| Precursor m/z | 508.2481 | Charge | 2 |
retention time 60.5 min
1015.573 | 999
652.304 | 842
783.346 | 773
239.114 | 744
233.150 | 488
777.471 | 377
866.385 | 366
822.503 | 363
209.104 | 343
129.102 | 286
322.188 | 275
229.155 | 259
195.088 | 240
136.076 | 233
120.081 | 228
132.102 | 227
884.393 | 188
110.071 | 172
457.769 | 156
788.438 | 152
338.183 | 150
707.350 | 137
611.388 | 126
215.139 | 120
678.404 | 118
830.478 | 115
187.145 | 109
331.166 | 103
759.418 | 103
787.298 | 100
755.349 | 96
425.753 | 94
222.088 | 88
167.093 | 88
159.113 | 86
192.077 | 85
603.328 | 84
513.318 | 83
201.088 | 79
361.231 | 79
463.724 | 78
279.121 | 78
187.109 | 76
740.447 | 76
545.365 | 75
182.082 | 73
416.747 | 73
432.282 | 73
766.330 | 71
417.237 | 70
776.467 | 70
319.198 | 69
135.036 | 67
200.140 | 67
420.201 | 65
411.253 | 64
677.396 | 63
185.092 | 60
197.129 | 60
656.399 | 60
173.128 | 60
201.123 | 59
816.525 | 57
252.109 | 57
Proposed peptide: AHINTDMTL
Match confidence: 0.99
Modifications: none
Calculated mass: 1014.4804 Da
Bonds covered: 5 of 8
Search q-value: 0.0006
Protein match: Protein transport protein Sec24D (SEC24D, O94855)
Protein positions: 950-958
Organism: Homo sapiens
Precursor neutral mass: 1014.482 Da
Stretches of unproven order: A1-H2, N4-D6
Peak labels:
m/z 110.071: imm. H
m/z 132.102: y1
m/z 209.104: b2
m/z 215.139: y2-H2O
m/z 233.150: y2
m/z 322.188: b3
m/z 463.724: y8-H2O^2
m/z 652.304: b6
m/z 755.349: a7
m/z 783.346: b7
m/z 866.385: b8-H2O
m/z 884.393: b8

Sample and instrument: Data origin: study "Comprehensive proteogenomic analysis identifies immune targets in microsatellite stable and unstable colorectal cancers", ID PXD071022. Organism: Homo sapiens. Sample conditions: material: primary tumor tissue (colon); clinical group: colorectal adenocarcinoma; extract: HLA class I peptides (W6/32 immunoprecipitation). The workflow contained no protease digestion step. Instrument for these spectra: Orbitrap Ascend.